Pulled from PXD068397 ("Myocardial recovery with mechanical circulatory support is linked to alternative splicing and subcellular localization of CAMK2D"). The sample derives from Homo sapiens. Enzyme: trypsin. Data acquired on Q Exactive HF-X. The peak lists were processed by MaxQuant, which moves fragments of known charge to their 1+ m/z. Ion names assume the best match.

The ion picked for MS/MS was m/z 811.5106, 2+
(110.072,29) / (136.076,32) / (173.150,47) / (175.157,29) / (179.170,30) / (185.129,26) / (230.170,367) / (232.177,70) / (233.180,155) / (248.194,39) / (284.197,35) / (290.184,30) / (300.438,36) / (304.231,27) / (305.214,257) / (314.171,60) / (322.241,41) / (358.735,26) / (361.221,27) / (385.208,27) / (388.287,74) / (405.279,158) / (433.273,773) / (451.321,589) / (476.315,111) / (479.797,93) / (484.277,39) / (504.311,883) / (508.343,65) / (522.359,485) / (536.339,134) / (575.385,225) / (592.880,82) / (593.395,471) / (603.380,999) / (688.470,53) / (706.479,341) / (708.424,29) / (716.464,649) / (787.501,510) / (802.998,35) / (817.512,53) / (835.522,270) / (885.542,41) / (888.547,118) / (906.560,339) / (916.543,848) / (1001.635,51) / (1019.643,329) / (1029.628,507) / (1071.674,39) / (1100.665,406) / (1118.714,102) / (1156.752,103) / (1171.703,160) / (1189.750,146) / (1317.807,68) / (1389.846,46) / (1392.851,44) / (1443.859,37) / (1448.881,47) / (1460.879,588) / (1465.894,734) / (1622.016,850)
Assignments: y1 = 451.321, y2 = 522.359, y3 = 593.395, y4 = 706.479, y5 = 835.522, y6 = 906.560, y7 = 1019.643, y8 = 1118.714, y9 = 1189.750, b1 = 433.273, b2 = 504.311, b3 = 603.380, b4 = 716.464, b5 = 787.501, b6 = 916.543, b7 = 1029.628, b8 = 1100.665, b9 = 1171.703, y4-H2O = 688.470, y5-H2O = 817.512, y6-H2O = 888.547, y7-H2O = 1001.635, a1 = 405.279, a2 = 476.315, a3 = 575.385, precursor-NH3++ = 802.998, precursor = 1622.016, int LA = 185.129, int AVL = 284.197, int LAE = 314.171, int AELA = 385.208, tag ion = 305.214
First choice: (tmtpro)-QAVLAELAAK(tmtpro)
Probability: 0.99
Modified residues: a TMTpro tag on the N-terminus and a TMTpro tag on K10
Chemical formula: C61[13C]14H130N14[15N]4O20
Monoisotopic mass: 1621.0060 Da
From protein: Alanine aminotransferase 1 (GPT, P24298)
Residues: 380-389
Species: Homo sapiens